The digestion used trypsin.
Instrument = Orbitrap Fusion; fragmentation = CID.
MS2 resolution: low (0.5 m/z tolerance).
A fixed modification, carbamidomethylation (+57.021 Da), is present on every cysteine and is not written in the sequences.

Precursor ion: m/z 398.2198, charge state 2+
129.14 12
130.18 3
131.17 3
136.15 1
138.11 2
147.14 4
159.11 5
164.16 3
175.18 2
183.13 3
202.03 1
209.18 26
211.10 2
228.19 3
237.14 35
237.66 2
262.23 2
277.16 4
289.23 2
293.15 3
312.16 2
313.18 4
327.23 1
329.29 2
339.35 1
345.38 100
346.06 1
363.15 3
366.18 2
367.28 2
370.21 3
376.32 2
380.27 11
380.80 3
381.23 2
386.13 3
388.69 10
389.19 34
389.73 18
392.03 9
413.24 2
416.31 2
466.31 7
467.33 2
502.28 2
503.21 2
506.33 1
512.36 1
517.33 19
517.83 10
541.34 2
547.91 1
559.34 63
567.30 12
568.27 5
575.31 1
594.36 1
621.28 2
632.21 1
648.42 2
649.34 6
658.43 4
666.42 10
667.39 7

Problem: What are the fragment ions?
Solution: 147.14 [y1 +K]; 363.15 [y3 +TD]; 559.34 [y5 +PV]; 658.43 [y6 +V]; 237.14 [b2 +HV]; 649.34 [b6]; 129.14 [y1-H2O]; 517.33 [b5-NH3]; 209.18 [a2]; 389.19 [prec-H2O^2]

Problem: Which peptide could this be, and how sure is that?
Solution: HVPVTDK - 98%